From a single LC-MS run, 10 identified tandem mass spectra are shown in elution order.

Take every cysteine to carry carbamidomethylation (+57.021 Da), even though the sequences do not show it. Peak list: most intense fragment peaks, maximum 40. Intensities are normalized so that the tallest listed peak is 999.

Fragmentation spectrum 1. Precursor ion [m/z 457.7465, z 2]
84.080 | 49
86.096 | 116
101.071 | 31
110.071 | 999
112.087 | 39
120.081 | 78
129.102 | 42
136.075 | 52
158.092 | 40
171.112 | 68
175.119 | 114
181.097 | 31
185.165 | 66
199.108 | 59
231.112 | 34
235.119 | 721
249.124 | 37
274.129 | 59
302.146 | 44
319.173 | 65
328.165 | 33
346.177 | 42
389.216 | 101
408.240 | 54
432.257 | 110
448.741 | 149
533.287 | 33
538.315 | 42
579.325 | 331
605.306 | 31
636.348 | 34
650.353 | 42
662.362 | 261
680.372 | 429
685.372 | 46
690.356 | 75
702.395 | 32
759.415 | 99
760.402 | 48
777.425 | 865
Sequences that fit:
1. HPTFLSGR, 0.99
Monoisotopic mass: 913.4770 Da
Intensity explained: 88%
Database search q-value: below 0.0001
Order not shown by the fragments: S6-G7
Labelled peaks: 175.119 y1, 319.173 y3, 432.257 y4, 579.325 y5, 680.372 y6, 777.425 y7, 389.216 y7^2, 235.119 b2, 158.092 y1-NH3, 302.146 y3-NH3, 662.362 y6-H2O, 759.415 y7-H2O, 760.402 y7-NH3, 448.741 precursor-H2O^2, 171.112 internal-PT-CO, 181.097 internal-PT-H2O, 199.108 internal-PT, 231.112 internal-TF-H2O, 249.124 internal-TF, 328.165 internal-PTF-H2O, 346.177 internal-PTF, 86.096 Imm-L/I, 110.071 Imm-H, 112.087 Imm-R-NH3, 120.081 Imm-F

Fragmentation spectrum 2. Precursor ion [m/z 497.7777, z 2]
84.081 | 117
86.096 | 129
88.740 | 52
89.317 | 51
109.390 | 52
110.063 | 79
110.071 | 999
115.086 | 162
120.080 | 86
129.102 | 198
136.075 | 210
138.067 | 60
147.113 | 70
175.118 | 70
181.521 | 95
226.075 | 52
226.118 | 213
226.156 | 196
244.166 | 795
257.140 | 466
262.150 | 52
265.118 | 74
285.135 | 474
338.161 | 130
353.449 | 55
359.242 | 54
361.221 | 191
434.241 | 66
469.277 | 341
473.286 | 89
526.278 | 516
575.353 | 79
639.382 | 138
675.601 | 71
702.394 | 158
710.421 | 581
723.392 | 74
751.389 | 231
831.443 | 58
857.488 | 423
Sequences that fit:
1. HFAGLPQPK, 0.99
Monoisotopic mass: 993.5396 Da
Intensity explained: 77%
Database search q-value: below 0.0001
Order not shown by the fragments: G4-L5, P6-Q7
Labelled peaks: 147.113 y1, 244.166 y2, 469.277 y4, 639.382 y6, 710.421 y7, 857.488 y8, 285.135 b2, 526.278 b5, 751.389 b7, 129.102 y1-H2O, 226.156 y2-H2O, 338.161 b3-H2O, 257.140 a2, 723.392 a7, 226.118 internal-PQ, 84.081 Imm-K-NH3, 86.096 Imm-L/I, 110.071 Imm-H, 120.080 Imm-F

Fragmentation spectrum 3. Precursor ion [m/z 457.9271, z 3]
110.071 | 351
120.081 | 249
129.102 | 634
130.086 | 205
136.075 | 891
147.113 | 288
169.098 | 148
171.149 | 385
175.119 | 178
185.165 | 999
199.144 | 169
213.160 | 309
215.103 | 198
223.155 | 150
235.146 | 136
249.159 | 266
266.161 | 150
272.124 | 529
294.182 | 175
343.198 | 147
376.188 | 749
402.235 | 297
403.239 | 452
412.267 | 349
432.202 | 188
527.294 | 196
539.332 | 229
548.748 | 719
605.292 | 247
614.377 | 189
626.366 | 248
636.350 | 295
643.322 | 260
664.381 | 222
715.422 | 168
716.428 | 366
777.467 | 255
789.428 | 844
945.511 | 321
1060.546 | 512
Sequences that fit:
1. VLVDGVYVDHKK, 0.99
Monoisotopic mass: 1370.7558 Da
Intensity explained: 51%
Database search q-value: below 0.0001
Order not shown by the fragments: V1-L2, G5-V6, H10-K11
Labelled peaks: 147.113 y1, 412.267 y3, 527.294 y4, 626.366 y5, 789.428 y6, 945.511 y8, 1060.546 y9, 213.160 b2, 129.102 y1-H2O, 130.086 y1-NH3, 185.165 a2, 215.103 internal-VD, 266.161 internal-HK, 272.124 internal-VDG, 110.071 Imm-H, 136.075 Imm-Y

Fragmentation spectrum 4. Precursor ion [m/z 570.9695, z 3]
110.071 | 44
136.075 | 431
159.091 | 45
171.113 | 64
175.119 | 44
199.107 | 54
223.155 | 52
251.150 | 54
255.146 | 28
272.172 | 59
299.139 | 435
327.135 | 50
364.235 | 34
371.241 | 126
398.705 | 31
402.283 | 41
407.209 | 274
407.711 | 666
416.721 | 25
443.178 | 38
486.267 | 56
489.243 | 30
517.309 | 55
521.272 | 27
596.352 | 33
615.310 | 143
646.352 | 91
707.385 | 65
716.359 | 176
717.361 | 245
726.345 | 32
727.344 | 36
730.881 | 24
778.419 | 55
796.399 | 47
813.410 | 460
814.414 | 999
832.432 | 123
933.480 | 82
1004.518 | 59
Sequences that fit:
1. HLIASGQATWEDVKR, 0.99
Monoisotopic mass: 1709.8849 Da
Intensity explained: 47%
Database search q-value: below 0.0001
Order not shown by the fragments: H1-L2, A4-Q7, V13-K14
Labelled peaks: 175.119 y1, 402.283 y3, 517.309 y4, 646.352 y5, 832.432 y6, 416.721 y6^2, 933.480 y7, 1004.518 y8, 730.881 y13^2, 251.150 b2, 364.235 b3, 707.385 b7, 778.419 b8, 814.414 y6-H2O, 407.711 y6-H2O^2, 223.155 a2, 110.071 Imm-H, 159.091 Imm-W

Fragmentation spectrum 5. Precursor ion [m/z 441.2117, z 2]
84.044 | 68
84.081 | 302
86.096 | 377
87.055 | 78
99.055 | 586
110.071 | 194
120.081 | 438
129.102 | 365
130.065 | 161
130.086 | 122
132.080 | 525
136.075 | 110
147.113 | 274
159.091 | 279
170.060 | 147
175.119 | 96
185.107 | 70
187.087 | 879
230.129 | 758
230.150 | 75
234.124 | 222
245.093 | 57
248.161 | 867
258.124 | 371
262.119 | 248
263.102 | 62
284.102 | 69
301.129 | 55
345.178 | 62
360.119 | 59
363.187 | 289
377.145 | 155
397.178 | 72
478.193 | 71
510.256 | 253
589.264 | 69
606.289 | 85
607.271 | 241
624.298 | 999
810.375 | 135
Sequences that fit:
1. AWNFDTK, 0.99
Monoisotopic mass: 880.4079 Da
Intensity explained: 66%
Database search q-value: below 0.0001
Order not shown by the fragments: none
Labelled peaks: 147.113 y1, 248.161 y2, 363.187 y3, 510.256 y4, 624.298 y5, 810.375 y6, 258.124 b2, 129.102 y1-H2O, 130.086 y1-NH3, 230.150 y2-H2O, 345.178 y3-H2O, 606.289 y5-H2O, 607.271 y5-NH3, 397.178 y6-NH3^2, 230.129 a2, 234.124 internal-NF-CO, 262.119 internal-NF, 263.102 internal-FD, 301.129 internal-WN, 377.145 internal-NFD, 478.193 internal-NFDT, 84.081 Imm-K-NH3, 87.055 Imm-N, 120.081 Imm-F, 159.091 Imm-W

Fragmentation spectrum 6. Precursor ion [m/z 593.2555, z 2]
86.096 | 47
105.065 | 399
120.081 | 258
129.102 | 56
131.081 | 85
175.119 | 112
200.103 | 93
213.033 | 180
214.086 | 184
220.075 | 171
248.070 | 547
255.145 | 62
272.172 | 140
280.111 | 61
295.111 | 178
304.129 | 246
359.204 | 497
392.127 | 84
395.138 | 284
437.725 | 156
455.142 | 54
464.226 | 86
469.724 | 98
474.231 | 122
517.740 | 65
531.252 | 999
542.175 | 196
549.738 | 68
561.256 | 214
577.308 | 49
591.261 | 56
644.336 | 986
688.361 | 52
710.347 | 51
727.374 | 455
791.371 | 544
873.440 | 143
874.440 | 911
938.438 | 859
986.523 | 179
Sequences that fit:
1. SCFM[+15.9949]LGDSPR, 0.99
Monoisotopic mass: 1184.4954 Da
Intensity explained: 81%
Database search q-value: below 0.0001
Order not shown by the fragments: none
Labelled peaks: 175.119 y1, 272.172 y2, 359.204 y3, 474.231 y4, 531.252 y5, 644.336 y6, 791.371 y7, 938.438 y8, 469.724 y8^2, 549.738 y9^2, 248.070 b2, 395.138 b3, 542.175 b4, 255.145 y2-NH3, 727.374 y7-CH4SO, 874.440 y8-CH4SO, 437.725 y8-CH4SO^2, 517.740 y9-CH4SO^2, 591.261 b5-CH4SO, 220.075 a2, 561.256 precursor-CH4SO^2, 295.111 internal-FM[+15.9949], 455.142 internal-CFM[+15.9949], 86.096 Imm-L/I, 120.081 Imm-F

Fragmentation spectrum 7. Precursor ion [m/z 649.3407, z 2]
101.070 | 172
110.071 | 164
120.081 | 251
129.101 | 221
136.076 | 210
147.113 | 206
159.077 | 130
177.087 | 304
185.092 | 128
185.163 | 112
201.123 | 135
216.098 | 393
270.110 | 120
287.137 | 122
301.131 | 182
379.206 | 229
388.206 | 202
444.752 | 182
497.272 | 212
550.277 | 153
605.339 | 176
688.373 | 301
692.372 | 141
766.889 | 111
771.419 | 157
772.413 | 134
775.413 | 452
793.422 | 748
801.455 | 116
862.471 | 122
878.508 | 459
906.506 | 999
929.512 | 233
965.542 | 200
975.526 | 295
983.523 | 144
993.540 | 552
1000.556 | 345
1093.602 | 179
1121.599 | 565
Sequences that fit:
1. RFTLSSTLSQSA, 0.99
Monoisotopic mass: 1296.6674 Da
Intensity explained: 67%
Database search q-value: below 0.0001
Order not shown by the fragments: R1-S5, S11-A12
Labelled peaks: 177.087 y2, 605.339 b5, 692.372 b6, 793.422 b7, 906.506 b8, 993.540 b9, 497.272 b9^2, 1121.599 b10, 159.077 y2-H2O, 287.137 y3-H2O, 775.413 b7-H2O, 388.206 b7-H2O^2, 444.752 b8-H2O^2, 975.526 b9-H2O, 878.508 a8, 965.542 a9, 1093.602 a10, 201.123 internal-LS, 216.098 internal-SQ, 101.070 Imm-Q, 120.081 Imm-F

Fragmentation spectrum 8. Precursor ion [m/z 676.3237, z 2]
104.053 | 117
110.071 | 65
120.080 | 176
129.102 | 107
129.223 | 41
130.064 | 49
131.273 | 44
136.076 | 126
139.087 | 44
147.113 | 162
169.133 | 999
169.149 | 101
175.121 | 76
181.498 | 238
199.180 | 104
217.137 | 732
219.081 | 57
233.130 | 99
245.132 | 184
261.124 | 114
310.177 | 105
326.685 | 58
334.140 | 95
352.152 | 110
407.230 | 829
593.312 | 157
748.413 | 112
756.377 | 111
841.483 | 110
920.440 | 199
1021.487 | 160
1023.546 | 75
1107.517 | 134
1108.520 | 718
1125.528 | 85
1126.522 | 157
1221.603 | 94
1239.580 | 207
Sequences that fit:
1. LMSTYYWPYK, 0.99
Monoisotopic mass: 1350.6318 Da
Intensity explained: 42%
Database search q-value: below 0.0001
Order not shown by the fragments: L1-M2, S3-Y5
Labelled peaks: 147.113 y1, 310.177 y2, 407.230 y3, 593.312 y4, 756.377 y5, 1107.517 y8, 245.132 b2, 129.102 y1-H2O, 217.137 a2, 334.140 internal-STY-H2O, 352.152 internal-STY, 104.053 Imm-M, 136.076 Imm-Y

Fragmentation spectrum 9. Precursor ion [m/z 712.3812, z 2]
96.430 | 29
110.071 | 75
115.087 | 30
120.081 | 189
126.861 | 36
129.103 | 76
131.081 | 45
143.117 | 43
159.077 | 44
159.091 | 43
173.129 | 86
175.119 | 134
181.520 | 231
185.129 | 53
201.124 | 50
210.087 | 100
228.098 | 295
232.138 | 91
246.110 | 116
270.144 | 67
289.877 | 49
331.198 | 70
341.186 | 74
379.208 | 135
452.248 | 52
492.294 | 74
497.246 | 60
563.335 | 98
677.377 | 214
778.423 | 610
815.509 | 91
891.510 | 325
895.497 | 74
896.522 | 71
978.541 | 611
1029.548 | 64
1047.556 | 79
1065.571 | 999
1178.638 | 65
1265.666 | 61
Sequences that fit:
1. ASSLSSLTNALFGR, 0.99
Monoisotopic mass: 1422.7467 Da
Intensity explained: 78%
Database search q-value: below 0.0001
Order not shown by the fragments: A1-S2
Labelled peaks: 175.119 y1, 232.138 y2, 379.208 y3, 492.294 y4, 563.335 y5, 677.377 y6, 778.423 y7, 891.510 y8, 978.541 y9, 1065.571 y10, 1178.638 y11, 1265.666 y12, 159.077 b2, 246.110 b3, 1047.556 y10-H2O, 228.098 b3-H2O, 341.186 b4-H2O, 131.081 a2, 173.129 internal-SL-CO, 185.129 internal-AL, 201.124 internal-SL, 120.081 Imm-F

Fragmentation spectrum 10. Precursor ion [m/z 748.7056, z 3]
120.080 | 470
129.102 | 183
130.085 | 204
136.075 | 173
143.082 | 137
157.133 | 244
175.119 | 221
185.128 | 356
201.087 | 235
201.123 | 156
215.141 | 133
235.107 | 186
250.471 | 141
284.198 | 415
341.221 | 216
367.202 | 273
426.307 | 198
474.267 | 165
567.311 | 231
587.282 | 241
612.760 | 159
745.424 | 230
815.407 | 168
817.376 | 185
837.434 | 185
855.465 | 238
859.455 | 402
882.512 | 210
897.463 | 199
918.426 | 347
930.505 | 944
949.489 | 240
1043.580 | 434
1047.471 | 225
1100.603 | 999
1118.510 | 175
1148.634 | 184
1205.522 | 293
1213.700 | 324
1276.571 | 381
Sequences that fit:
1. ALAETVAQAIASAETTEGYYGK, 0.90
Monoisotopic mass: 2243.0958 Da
Intensity explained: 35%
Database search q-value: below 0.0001
Order not shown by the fragments: A1-L2, A3-A9, T16-E17, G18-Y19, Y20-K22
Labelled peaks: 367.202 y3, 587.282 y5, 817.376 y7, 918.426 y8, 1047.471 y9, 1118.510 y10, 1205.522 y11, 1276.571 y12, 185.128 b2, 855.465 b9, 129.102 y1-H2O, 130.085 y1-NH3, 567.311 b6-H2O, 837.434 b9-H2O, 157.133 a2, 136.075 Imm-Y

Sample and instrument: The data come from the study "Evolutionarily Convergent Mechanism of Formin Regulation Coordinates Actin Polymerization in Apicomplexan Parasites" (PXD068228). Material from Toxoplasma gondii ME49 was analysed. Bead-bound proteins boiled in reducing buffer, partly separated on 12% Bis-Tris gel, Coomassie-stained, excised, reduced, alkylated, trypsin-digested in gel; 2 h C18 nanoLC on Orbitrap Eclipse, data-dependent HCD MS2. Experimental condition: strain: ME49; extract: in-gel tryptic digest. Digestion of the proteins employed trypsin. The peptides were measured on Orbitrap Eclipse.